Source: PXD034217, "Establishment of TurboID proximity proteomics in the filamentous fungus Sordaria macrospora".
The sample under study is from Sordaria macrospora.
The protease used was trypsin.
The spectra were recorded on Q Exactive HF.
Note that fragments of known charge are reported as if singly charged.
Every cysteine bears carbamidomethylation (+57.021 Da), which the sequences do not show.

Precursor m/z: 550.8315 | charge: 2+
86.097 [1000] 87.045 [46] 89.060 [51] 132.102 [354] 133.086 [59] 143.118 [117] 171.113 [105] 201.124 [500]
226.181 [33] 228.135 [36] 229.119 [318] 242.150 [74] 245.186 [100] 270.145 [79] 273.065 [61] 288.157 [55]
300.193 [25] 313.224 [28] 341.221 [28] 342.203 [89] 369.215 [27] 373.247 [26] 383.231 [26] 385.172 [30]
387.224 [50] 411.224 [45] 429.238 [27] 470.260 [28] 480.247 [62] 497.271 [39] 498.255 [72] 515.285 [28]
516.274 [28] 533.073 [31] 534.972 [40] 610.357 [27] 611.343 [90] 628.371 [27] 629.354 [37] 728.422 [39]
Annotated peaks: 132.10 y1 | 245.19 y2 | 373.25 y4 | 229.12 b2 | 342.20 b3 | 429.24 b4 | 516.27 b5 | 629.35 b6 | 728.42 b7 | 411.22 b4-H2O | 498.26 b5-H2O | 611.34 b6-H2O | 201.12 a2 | 143.12 int(VA-CO) | 171.11 int(VA) | 228.14 int(VAG) | 242.15 int(AGL) | 270.15 int(ISS-H2O) | 288.16 int(ISS) | 300.19 int(SLV) | 341.22 int(LVAG) | 387.22 int(SSLV) | 86.10 L/I immonium
Rank 1: DLISSLVAGLL
Confidence in the match: 99%
Modified residues: none
Error: -0.4 ppm
Backbone bonds with an ion: 8 of 10
Measured neutral mass: 1099.648 Da
Order not fixed by the main ion series: D1-L2, A8-G9